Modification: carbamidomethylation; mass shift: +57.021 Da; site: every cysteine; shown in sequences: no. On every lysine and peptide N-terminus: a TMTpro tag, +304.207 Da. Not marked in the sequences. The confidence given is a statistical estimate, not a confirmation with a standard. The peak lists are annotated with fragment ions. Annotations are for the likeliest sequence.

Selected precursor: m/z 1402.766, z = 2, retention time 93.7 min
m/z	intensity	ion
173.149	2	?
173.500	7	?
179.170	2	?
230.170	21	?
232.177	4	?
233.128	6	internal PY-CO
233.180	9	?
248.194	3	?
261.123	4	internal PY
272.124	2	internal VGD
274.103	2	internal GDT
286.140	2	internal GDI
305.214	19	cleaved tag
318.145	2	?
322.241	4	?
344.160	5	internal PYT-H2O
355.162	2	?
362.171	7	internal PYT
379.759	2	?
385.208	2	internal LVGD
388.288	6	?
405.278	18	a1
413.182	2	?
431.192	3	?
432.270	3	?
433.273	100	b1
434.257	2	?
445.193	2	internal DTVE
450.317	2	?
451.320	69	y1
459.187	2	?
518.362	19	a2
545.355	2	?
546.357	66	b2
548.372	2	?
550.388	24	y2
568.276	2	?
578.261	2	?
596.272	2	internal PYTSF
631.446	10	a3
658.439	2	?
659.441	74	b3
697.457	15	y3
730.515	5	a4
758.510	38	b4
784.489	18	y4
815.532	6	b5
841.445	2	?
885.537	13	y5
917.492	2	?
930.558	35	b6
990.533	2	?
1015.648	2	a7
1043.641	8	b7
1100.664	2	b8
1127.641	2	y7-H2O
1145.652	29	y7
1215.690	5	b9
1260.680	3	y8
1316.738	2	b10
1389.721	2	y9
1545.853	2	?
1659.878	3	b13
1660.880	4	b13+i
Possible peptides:
* QILVGDIGDTVEDPYTSFVK (confidence 0.99)
Mods: only the fixed ones
Formula: C115[13C]14H204N24[15N]4O40
Monoisotopic mass: 2803.5141 Da
Intensity explained: 87%
Bonds covered: 18 of 19
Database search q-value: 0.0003
Taxon: Rattus norvegicus
Precursor neutral mass: 2803.517 Da

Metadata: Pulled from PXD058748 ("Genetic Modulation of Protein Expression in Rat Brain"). Taxonomy: Rattus norvegicus. Cleavage enzyme: trypsin. Acquisition: HCD on Orbitrap Fusion.